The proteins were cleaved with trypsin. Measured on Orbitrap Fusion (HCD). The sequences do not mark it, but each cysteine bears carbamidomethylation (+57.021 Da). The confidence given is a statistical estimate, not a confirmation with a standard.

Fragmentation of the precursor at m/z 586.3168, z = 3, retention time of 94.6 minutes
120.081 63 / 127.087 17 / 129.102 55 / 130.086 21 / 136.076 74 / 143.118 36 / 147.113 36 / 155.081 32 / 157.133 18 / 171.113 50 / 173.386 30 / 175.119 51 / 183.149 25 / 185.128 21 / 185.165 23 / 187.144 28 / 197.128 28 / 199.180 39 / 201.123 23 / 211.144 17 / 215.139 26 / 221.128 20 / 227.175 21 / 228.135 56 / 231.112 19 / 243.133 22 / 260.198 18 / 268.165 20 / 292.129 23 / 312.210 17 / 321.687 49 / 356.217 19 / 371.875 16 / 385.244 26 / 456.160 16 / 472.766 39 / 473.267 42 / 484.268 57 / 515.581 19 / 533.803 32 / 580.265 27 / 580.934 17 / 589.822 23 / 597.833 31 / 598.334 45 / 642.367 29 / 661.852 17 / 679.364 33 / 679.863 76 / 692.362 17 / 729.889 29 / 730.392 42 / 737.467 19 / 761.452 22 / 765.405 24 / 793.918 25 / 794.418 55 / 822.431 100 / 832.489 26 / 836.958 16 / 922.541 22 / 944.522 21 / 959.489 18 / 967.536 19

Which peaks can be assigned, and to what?
| m/z | ion |
|---|---|
| 136.076 | imm. Y |
| 143.118 | a2 |
| 171.113 | b2 |
| 175.119 | y1 |
| 228.135 | b3 |
| 321.687 | y5^2+ |
| 484.268 | y8^2+ |
| 533.803 | y9^2+ |
| 597.833 | y10^2+ |
| 598.334 | y10^2+ M+1 |
| 642.367 | y5 |
| 679.364 | y11^2+ |
| 729.889 | y12^2+ |
| 730.392 | y12^2+ M+1 |
| 765.405 | y13^2+ |
| 793.918 | y14^2+ |
| 822.431 | y15^2+ |
| 967.536 | y8 |

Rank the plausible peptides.
IGGATYQVPIDVRPDR - confident

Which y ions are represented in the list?
y1, y5, y8, y9, y10, y11, y12, y13, y14 and y15.